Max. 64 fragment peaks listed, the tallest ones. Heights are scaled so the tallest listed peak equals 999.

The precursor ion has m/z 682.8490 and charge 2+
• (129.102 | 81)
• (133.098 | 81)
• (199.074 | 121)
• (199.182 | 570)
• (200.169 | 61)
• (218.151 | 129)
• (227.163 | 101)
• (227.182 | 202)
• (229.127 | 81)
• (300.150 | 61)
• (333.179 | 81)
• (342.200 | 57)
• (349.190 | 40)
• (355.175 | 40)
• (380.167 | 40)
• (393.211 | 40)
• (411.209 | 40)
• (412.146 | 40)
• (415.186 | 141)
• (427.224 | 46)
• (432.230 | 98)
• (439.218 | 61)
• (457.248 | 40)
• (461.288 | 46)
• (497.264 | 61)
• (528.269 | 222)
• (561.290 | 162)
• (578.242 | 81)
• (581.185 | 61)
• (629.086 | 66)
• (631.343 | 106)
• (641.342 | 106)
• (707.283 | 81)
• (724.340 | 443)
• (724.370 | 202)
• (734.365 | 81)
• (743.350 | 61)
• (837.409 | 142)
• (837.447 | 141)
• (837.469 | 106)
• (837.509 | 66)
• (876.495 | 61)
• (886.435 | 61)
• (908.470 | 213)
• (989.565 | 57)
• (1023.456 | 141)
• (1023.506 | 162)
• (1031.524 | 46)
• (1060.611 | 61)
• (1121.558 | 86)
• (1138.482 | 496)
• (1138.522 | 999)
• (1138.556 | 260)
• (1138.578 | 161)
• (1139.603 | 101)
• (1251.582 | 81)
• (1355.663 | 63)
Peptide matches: {"LIDDAIYEVDAK": "firm"}
Molecular formula: C61H97N13O22 | Error: -2.7 ppm | Intensity explained: 52% | Protein's organism: Opisthorchis viverrini | Neutral mass: 1363.683 Da | Residues whose order the peaks leave open: A11-K12
Annotation: 129.102 y1-H2O, 199.182 a2, 218.151 y2, 227.182 b2, 333.179 y3, 342.200 b3, 415.186 internal IDDA, 432.230 y4, 439.218 b4-H2O, 528.269 b5, 561.290 y5, 641.342 b6, 724.340 y6, 837.447 y7, 908.470 y8, 1023.506 y9, 1138.522 y10, 1251.582 y11

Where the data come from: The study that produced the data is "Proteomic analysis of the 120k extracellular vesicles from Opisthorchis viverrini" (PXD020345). Source species: Opisthorchis viverrini. Sample details: material: 120k extracellular vesicles from adult worm excretory/secretory products; medium: RPMI 1640 with 1% glucose; extract: intravesicular cargo proteins (sonication release); fraction: gel slice 5. Proteins were proteolysed with trypsin. Mass spectrometer used: TripleTOF 6600.